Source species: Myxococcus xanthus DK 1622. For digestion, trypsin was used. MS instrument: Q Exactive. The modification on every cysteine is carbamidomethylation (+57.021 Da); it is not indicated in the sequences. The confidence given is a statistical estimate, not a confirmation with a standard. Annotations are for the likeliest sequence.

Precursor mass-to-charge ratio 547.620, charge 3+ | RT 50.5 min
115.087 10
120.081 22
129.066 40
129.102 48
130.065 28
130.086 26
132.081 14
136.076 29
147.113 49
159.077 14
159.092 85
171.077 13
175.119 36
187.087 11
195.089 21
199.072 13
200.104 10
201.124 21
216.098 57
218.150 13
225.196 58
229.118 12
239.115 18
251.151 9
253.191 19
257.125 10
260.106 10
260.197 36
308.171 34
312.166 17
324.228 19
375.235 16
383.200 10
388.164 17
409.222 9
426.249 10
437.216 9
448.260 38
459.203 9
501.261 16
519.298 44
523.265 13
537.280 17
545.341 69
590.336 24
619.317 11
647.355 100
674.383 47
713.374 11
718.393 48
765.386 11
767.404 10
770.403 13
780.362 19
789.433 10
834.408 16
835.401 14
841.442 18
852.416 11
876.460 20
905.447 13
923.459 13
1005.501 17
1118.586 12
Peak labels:
| m/z | ion |
|---|---|
| 147.113 | y1+ |
| 260.197 | y2+ |
| 448.260 | y4+ |
| 519.298 | y5+ |
| 590.336 | y6+ |
| 647.355 | y7+ |
| 718.393 | y8+ |
| 789.433 | y9+ |
| 876.460 | y10+ |
| 1005.501 | y11+ |
| 1118.586 | y12+ |
| 713.374 | y15++ |
| 770.403 | y16++ |
| 216.098 | b2+ |
| 523.265 | b5+ |
| 765.386 | b7+ |
| 383.200 | b7++ |
| 852.416 | b8+ |
| 923.459 | b9+ |
| 129.102 | y1-H2O+ |
| 130.086 | y1-NH3+ |
| 199.072 | b2-NH3+ |
| 619.317 | b6-NH3+ |
| 834.408 | b8-H2O+ |
| 835.401 | b8-NH3+ |
| 905.447 | b9-H2O+ |
| 129.066 | internal-AG |
| 159.077 | internal-SA |
| 195.089 | internal-GH |
| 200.104 | internal-AAG |
| 251.151 | internal-HL |
| 257.125 | internal-GAAG |
| 260.106 | internal-AGM |
| 308.171 | internal-LGH |
| 437.216 | internal-GHLE |
Rank 1: TNLGHLESAAGAAGMIK
Confidence: 0.99
Monoisotopic mass: 1639.8352 Da
Matched intensity: 55%
Bonds covered: 13 of 16
Taxon: Myxococcus xanthus
Residues the ladder does not order: L3-H5, G14-M15